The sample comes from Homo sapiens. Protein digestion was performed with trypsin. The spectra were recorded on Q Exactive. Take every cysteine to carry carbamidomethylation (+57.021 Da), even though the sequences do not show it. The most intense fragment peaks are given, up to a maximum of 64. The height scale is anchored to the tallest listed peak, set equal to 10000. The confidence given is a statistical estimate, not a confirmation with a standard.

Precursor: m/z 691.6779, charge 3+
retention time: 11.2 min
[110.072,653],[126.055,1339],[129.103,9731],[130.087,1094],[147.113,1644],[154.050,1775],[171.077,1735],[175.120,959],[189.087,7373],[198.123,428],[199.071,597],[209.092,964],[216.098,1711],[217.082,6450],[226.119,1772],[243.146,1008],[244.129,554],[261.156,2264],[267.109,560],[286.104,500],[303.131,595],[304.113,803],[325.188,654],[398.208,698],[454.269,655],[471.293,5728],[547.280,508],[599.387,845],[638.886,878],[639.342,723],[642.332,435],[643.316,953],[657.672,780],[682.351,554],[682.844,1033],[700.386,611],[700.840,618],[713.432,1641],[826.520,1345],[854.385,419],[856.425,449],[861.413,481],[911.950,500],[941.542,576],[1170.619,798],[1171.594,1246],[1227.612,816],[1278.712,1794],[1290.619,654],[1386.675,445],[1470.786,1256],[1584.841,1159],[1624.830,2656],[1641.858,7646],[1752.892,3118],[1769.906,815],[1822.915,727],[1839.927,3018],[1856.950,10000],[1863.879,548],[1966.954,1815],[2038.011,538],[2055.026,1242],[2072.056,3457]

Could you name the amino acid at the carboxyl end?
That is lysine (K).

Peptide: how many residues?
The peptide is 19 residues long.

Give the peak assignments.
147.113: y1 | 261.156: y2 | 471.293: y4 | 599.387: y5 | 713.432: y6 | 826.520: y7 | 941.542: y8 | 1170.619: y10 | 700.386: y12 2+ | 1470.786: y13 | 1584.841: y14 | 1641.858: y15 | 1769.906: y16 | 1856.950: y17 | 217.082: b2 | 304.113: b3 | 129.103: y1-H2O | 130.087: y1-NH3 | 243.146: y2-H2O | 244.129: y2-NH3 | 454.269: y4-NH3 | 1624.830: y15-NH3 | 1752.892: y16-NH3 | 1839.927: y17-NH3 | 199.071: b2-H2O | 286.104: b3-H2O | 189.087: a2 | 216.098: internal SQ | 325.188: internal PIN

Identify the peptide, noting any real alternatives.
SESQGNATKNDDLNKPINK
Chance of being right: 0.99

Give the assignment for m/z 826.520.
The identity of the m/z 826.520 peak is y7: the last 7 residues (LNKPINK), charge 1+.